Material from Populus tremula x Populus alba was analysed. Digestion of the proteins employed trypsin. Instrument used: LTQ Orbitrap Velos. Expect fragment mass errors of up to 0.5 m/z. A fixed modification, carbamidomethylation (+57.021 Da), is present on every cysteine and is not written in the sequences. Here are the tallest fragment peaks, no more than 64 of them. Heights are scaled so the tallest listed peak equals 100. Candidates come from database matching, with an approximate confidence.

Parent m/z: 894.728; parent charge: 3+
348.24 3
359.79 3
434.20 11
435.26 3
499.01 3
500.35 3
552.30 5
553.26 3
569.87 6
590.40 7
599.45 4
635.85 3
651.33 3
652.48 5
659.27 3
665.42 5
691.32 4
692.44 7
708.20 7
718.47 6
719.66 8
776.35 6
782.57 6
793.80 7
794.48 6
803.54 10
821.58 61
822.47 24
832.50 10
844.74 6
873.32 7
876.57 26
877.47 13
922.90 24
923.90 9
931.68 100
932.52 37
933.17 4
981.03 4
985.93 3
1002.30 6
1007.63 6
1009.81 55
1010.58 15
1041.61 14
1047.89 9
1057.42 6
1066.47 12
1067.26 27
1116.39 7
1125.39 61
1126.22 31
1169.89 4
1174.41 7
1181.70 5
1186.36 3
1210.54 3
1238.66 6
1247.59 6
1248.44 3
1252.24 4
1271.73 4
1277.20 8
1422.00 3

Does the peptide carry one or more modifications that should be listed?
Modifications to report: none.

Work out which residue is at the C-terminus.
N (asparagine).

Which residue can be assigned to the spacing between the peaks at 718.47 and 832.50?
A difference of 114.03 is observed; it matches asparagine (N), residue mass 114.04.

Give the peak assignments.
434.20 y4, 590.40 y5, 718.47 y6, 359.79 y6++, 832.50 y7, 692.44 y11++, 931.68 y16++, 981.03 y17++, 1009.81 y18++, 1066.47 y19++, 552.30 b4, 665.42 b5, 1041.61 b9, 1125.39 b19++, 803.54 b7-H2O, 821.58 y14++ or b7, 435.26 y4 isotope

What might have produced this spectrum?
YCDILGVGYGSNLDCYNQRPFGN
Certainty: near certain

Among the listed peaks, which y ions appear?
y4, y5, y6, y7, y11, y16, y17, y18 and y19.